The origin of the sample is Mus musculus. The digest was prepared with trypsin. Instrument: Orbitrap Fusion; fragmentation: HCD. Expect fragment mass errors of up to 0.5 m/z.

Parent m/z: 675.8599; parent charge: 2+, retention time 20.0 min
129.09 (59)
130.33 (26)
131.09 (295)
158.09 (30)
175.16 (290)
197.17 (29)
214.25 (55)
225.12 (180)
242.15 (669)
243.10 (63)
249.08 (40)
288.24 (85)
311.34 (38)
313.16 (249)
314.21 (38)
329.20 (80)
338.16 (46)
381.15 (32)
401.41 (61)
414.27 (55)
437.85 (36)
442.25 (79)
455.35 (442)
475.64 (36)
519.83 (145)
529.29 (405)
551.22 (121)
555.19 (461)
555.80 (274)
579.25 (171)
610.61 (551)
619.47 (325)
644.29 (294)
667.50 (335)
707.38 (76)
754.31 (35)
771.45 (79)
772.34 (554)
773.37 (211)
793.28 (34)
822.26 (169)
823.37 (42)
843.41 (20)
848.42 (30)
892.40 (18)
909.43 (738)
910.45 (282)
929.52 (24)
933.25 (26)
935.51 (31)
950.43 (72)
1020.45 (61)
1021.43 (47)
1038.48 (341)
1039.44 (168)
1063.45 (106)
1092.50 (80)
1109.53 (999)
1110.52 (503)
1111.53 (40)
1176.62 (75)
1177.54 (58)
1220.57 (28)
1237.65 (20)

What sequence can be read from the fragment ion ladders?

The precursor ion at m/z 675.8599 carries charge 2+, so its neutral mass is 1349.705 Da.

With water plus a proton (19.018) as the starting point, the y ladder from the C-terminus reads:
y1 175.16: +156.14 = R
y2 288.24: +113.08 = L/I
y3 401.41: +113.17 = L/I
y4 529.29: +127.88 = K/Q
y5 644.29: +115.00 = D
y6 772.34: +128.05 = K/Q
y7 909.43: +137.09 = H
y8 1038.48: +129.05 = E
y9 1109.53: +71.05 = A
y10 1237.65: +128.12 = K/Q
Step from the last y ion to MH+: 113.06 = L/I

b ions in order from the N-terminus, measured from a proton (1.007):
b2 242.15: +241.14 = possibly K/Q + L/I (order not shown)
b3 313.16: +71.01 = A
b4 442.25: +129.09 = E
b5 579.25: +137.00 = H
b6 707.38: +128.13 = K/Q
b7 822.26: +114.88 = D
b8 950.43: +128.17 = K/Q
b9 1063.45: +113.02 = L/I
b10 1176.62: +113.17 = L/I
MH+ less water exceeds the last b ion by 156.08, corresponding to R

Answer: the peptide is LQAEHQDQLLR, with calculated mass 1349.705 Da. The mass differences alone cannot distinguish L from I or K from Q.

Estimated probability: 0.99
Ion assignments:
mz,ion
1109.53,y(9)
909.43,y(7)
242.15,b(2)
772.34,y(6)
1110.52,y(9) iso1
555.19,y(9)++
455.35,y(7)++
529.29,y(4)
1038.48,y(8)
619.47,y(10)++
644.29,y(5)
175.16,y(1)
910.45,y(7) iso1
313.16,b(3)
773.37,y(6) iso1
225.12,b(2)-NH3
579.25,b(5)
822.26,b(7)
1039.44,y(8) iso1
519.83,y(8)++
551.22,a(5)
1063.45,b(9)
288.24,y(2)
1092.50,y(9)-NH3
442.25,b(4)
707.38,b(6)
1176.62,b(10)
950.43,b(8)
401.41,y(3)
1020.45,y(8)-H2O
1177.54,b(10) iso1
214.25,a(2)
414.27,a(4)
823.37,b(7) iso1
475.64,b(8)++
754.31,y(6)-H2O
158.09,y(1)-NH3
1220.57,y(10)-NH3
1237.65,y(10)
892.40,y(7)-NH3